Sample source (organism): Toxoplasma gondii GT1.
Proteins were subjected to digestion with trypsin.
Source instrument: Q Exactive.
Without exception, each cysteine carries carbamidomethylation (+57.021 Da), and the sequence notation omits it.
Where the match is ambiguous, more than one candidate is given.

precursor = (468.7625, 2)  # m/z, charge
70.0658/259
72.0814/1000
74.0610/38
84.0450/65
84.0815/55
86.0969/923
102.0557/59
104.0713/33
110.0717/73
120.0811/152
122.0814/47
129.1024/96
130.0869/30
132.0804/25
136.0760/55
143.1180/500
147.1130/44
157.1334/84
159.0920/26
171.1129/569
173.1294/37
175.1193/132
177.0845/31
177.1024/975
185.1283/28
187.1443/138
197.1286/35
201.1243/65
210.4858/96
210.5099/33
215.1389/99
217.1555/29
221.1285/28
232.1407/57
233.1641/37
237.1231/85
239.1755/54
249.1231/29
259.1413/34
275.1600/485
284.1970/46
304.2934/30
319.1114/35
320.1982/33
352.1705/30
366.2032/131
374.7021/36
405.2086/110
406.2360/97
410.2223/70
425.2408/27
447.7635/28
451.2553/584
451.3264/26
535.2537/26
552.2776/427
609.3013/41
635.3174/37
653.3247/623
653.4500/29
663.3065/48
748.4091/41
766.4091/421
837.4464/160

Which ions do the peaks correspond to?
175.1193: y1 +R
405.2086: y3 +ET
552.2776: y4 +F
653.3247: y5 +T
766.4091: y6 +L
837.4464: y7 +A
171.1129: b2 +VA
284.1970: b3 +L
259.1413: y2-NH3
535.2537: y4-NH3
635.3174: y5-H2O
374.7021: y6-H2O 2+
410.2223: y7-H2O 2+
143.1180: a2
157.1334: int AL-CO
185.1283: int AL
187.1443: int LT-CO
197.1286: int LT-H2O
215.1389: int LT
221.1285: int TF-CO
249.1231: int TF
72.0814: immonium V
74.0610: immonium T
84.0450: immonium E-H2O
86.0969: immonium L/I
102.0557: immonium E
120.0811: immonium F

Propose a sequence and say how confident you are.
VALTFETR [99%]

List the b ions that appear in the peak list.
b2 and b3.